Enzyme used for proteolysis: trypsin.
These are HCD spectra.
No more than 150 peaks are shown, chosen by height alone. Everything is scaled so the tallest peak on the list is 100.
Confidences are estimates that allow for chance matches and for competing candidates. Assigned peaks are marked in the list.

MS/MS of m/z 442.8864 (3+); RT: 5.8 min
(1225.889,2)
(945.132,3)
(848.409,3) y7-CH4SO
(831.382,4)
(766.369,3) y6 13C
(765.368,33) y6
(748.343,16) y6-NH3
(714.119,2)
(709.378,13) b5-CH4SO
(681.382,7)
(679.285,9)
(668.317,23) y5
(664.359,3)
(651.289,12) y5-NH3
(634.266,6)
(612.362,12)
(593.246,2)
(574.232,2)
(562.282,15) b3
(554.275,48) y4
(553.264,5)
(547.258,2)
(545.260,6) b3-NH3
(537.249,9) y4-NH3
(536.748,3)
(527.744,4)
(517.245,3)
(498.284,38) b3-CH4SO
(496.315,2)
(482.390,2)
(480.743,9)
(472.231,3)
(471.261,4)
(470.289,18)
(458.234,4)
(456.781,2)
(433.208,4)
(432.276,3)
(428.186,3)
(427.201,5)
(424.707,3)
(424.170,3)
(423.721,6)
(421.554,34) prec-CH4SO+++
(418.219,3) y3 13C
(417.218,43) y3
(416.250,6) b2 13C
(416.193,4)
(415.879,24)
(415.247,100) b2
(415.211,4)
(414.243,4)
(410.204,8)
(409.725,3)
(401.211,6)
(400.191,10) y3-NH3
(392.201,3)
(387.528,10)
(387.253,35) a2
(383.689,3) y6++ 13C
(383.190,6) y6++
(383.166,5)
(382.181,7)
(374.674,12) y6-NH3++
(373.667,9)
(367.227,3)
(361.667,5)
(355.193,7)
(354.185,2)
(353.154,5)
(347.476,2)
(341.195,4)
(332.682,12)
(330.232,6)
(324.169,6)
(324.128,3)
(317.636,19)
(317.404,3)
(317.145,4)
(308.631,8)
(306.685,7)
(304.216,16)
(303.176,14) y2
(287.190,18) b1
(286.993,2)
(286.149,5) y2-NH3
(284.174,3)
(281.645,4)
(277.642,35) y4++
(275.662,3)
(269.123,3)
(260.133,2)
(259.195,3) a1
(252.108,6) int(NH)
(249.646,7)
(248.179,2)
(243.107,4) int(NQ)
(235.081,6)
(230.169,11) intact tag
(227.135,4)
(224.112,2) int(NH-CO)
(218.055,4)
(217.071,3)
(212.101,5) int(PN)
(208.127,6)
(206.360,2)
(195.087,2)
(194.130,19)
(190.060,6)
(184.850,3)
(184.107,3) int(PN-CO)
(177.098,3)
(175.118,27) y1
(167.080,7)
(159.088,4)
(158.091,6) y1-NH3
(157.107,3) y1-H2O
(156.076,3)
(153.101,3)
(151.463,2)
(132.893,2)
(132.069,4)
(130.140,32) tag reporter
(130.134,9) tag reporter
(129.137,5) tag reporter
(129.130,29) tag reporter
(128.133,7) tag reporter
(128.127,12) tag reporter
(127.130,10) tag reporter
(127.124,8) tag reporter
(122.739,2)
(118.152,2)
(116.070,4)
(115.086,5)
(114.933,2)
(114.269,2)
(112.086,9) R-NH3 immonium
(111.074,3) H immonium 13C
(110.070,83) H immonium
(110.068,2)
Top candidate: (tmt)-GQM(ox)PNHNQR [secure, 99%]
Molecular formula: C50[13C]4H88N19[15N]O17S | Calculated mass: 1325.6462 Da | Mass error: -6.6 ppm | Intensity explained: 64% | Bonds covered: 8 of 8 | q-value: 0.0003 | Neutral mass: 1325.637 Da | Order taken from the database: none